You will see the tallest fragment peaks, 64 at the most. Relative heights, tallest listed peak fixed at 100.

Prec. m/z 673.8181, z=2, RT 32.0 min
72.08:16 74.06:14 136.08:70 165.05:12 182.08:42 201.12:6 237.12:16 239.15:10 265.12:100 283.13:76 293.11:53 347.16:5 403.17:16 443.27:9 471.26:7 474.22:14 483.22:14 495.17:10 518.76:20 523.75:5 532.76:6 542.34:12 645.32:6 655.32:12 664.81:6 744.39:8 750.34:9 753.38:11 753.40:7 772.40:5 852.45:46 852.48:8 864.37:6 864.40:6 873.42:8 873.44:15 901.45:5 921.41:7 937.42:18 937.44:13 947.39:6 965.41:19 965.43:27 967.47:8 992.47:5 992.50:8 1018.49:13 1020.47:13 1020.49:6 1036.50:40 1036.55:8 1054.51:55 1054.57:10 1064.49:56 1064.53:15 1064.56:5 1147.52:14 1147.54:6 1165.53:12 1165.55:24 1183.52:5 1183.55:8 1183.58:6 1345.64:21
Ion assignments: y1 +Y 182.08, y2 +T 283.13, y6 753.40, y7 +V 852.45, y8 +D 967.47, y9 +S 1054.51, y10 +E 1183.55, b2 +YE 293.11, b4 +SD 495.17, b6 +VR 750.34, b7 +N 864.37, b8 +T 965.43, b8^2 483.22, b9 +V 1064.49, b9^2 532.76, b10 +T 1165.55, y9-H2O 1036.50, y9-H2O^2 518.76, b8-H2O^2 474.22, b9-H2O^2 523.75, b10-H2O 1147.54, a2 265.12, a8 937.44, prec-H2O^2 664.81, int. TV 201.12, immonium Y 136.08
Sequences that fit:
- YESDVRNTVTY: 99%
Modified residues: none
Chemical formula: C58H87N15O22
Precursor error: +4.9 ppm
Explained intensity: 65%
Bonds covered: 10 of 10
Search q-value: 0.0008
Protein match: Calcium-independent phospholipase A2-gamma (PNPLA8, Q9NP80)
Residues: 663-673
Species: Homo sapiens
Measured neutral mass: 1345.622 Da

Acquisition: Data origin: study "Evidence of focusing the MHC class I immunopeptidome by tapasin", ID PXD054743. Sample species: Homo sapiens. Recorded for this sample: strain: LCL 721.220; material: B-lymphoblast cell line; genotype: HLA-B*44:02 with tapasin; extract: MHC class I immunoaffinity purified peptides, acid eluted; fraction: 8. The peptides were analyzed without enzymatic digestion. Mass spectrometer: TripleTOF 5600.